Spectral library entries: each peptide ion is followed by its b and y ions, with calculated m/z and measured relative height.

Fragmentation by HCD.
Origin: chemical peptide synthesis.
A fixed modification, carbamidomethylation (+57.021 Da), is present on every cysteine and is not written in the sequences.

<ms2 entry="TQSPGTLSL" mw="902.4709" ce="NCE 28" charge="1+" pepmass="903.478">
<mass_to_charge>219.134 230.114 317.146 332.218 414.198 433.266 471.220 490.287 572.267 587.340 674.372 685.352 772.384</mass_to_charge>
<intensity>14 54 52 11 5 8 19 7 53 999 377 172 63</intensity>
<ann>"y2+" "b2+" "b3+" "y3+" "b4+" "y4+" "b5+" "y5+" "b6+" "y6+" "y7+" "b7+" "b8+"</ann>
</ms2>

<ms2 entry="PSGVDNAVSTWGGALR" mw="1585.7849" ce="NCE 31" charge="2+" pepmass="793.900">
<mass_to_charge>175.119 185.092 242.114 288.203 341.182 416.262 456.209 473.283 570.252 641.289 659.362 701.857 740.357 745.373 760.410 827.389 847.442 946.510 1017.548 1131.591 1246.617 1345.686 1402.707 1489.739</mass_to_charge>
<intensity>132 193 235 43 227 57 338 238 82 152 206 90 90 28 259 26 999 678 288 359 412 54 182 154</intensity>
<ann>"y1+" "b2+" "b3+" "y2+" "b4+" "y4+" "b5+" "y5+" "b6+" "b7+" "y6+" "y14++" "b8+" "y15++" "y7+" "b9+" "y8+" "y9+" "y10+" "y11+" "y12+" "y13+" "y14+" "y15+"</ann>
</ms2>

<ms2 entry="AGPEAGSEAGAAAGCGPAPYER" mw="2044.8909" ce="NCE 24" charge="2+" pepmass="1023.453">
<mass_to_charge>175.119 226.119 304.162 355.161 426.198 467.225 483.220 564.278 570.252 635.315 699.294 732.367 770.332 789.389 810.857 827.353 846.376 898.390 949.420 959.423 969.427 987.934 1006.441 1040.464 1077.478 1097.486 1148.515 1219.552 1257.516 1276.574 1314.538 1347.611 1476.654 1482.628 1563.686 1620.707 1691.744 1742.744 1820.787 1871.786</mass_to_charge>
<intensity>144 41 109 201 311 22 151 751 139 42 289 168 496 456 20 139 135 408 203 999 455 106 979 458 708 95 724 252 204 910 72 620 254 316 222 495 173 17 22 65</intensity>
<ann>"y1+" "b3+" "y2+" "b4+" "b5+" "y3+" "b6+" "y4+" "b7+" "y5+" "b8+" "y6+" "b9+" "y7+" "y17++" "b10+" "y18++" "b11+" "y8+" "y20++" "b12+" "y21++" "y9+" "b13+" "y10+" "b14+" "y11+" "y12+" "b15+" "y13+" "b16+" "y14+" "y15+" "b18+" "y16+" "y17+" "y18+" "b20+" "y19+" "b21+"</ann>
</ms2>

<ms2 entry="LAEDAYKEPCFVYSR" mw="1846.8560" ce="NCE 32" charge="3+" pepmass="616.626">
<mass_to_charge>175.119 185.128 262.151 314.171 425.214 429.198 464.721 524.283 589.263 593.290 671.351 674.821 710.340 767.853 831.382 832.375 867.893 920.436 928.435 1057.477 1185.572 1348.635</mass_to_charge>
<intensity>135 596 84 75 316 55 174 269 37 208 253 174 163 322 97 529 446 41 999 454 184 35</intensity>
<ann>"y1+" "b2+" "y2+" "b3+" "y3+" "b4+" "y7++" "y4+" "b10++" "y9++" "y5+" "y10++" "y11++" "y12++" "y6+" "y13++" "y14++" "b8+" "y7+" "y8+" "y9+" "y10+"</ann>
</ms2>